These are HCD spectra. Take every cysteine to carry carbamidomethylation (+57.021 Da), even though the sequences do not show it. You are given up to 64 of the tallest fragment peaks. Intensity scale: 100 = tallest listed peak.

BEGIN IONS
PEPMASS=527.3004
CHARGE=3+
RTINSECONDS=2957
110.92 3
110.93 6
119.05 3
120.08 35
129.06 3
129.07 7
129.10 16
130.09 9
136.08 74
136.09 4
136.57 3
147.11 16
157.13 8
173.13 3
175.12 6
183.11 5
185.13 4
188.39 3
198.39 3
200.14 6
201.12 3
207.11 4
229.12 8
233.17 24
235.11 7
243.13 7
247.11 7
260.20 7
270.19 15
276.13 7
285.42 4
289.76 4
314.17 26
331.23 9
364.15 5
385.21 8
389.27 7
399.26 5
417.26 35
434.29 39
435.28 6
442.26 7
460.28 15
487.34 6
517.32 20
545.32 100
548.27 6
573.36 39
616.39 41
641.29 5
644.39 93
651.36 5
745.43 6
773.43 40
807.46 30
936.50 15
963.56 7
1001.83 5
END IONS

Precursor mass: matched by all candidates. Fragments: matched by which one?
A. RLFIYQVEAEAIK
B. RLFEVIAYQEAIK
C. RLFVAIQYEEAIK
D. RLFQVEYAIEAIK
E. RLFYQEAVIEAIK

Answer: D (RLFQVEYAIEAIK). Count the b and y ions that match: 6 for A, 6 for B, 6 for C, 12 for D and 7 for E.

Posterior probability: 0.99
Annotation:
b4: 545.32
b5: 644.39
Y immonium: 136.08
a5: 616.39
b6: 773.43
y5: 573.36
b3: 417.26
F immonium: 120.08
y7: 807.46
internal AIE: 314.17
y1-H2O: 129.10
y1: 147.11
y4: 460.28
b2: 270.19
b7: 936.50
y1-NH3: 130.09
y3: 331.23
internal VE: 229.12
internal AIEA: 385.21
internal AI-CO: 157.13
internal YA: 235.11
internal IE: 243.13
y2: 260.20
internal FQ: 276.13
a3: 389.27
y4-H2O: 442.26
internal EYA: 364.15
internal AI: 185.13
internal YA-CO: 207.11